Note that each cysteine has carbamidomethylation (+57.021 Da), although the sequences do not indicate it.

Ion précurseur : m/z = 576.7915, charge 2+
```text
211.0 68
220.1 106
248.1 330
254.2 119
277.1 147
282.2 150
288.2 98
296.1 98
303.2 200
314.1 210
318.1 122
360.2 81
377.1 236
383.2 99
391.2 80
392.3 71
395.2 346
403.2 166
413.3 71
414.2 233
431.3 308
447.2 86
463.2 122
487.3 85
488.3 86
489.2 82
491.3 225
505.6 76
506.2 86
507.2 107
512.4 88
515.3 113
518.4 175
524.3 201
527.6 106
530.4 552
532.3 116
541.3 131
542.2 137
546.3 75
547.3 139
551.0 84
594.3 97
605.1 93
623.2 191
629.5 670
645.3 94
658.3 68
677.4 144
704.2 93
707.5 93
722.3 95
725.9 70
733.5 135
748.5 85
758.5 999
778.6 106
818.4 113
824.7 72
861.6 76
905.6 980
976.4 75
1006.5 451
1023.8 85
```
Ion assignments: 303.2 = y3 +GVK; 431.3 = y4 +Q; 530.4 = y5 +V; 629.5 = y6 +V; 758.5 = y7 +E; 905.6 = y8 +F; 248.1 = b2 +CS; 395.2 = b3 +F; 524.3 = b4 +E; 623.2 = b5 +V; 722.3 = b6 +V; 1006.5 = b9 +QGV; 413.3 = y4-18; 377.1 = b3-18; 506.2 = b4-18; 220.1 = a2
Peptide matches:
1. CSFEVVQGVK [0.99]
Molecular formula: C50H81N13O16S
Monoisotopic mass: 1151.5645 Da
Matched intensity: 52%
Backbone bonds with an ion: 7 of 9
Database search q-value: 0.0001
Precursor neutral mass: 1151.568 Da

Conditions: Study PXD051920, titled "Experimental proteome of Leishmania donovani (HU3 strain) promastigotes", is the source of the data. Sample organism: Leishmania donovani. Deep proteome profiling of Leishmania donovani HU3 promastigotes used for proteogenomic re-annotation of the genome, including new protein-coding genes, N-terminal extensions and post-translational modifications. A single cultured sample was digested by different procedures (S-Trap or in-gel, trypsin or chymotrypsin) and analysed by LC-MS/MS; there are no experimental groups. Sample conditions: strain: HU3; material: promastigote cells; time: mid-logarithmic growth phase; medium: RPMI with 10% fetal bovine serum and hemin. Proteins were subjected to digestion with trypsin. Measured on LTQ Orbitrap Velos. Fragment m/z values are accurate only to about 0.5.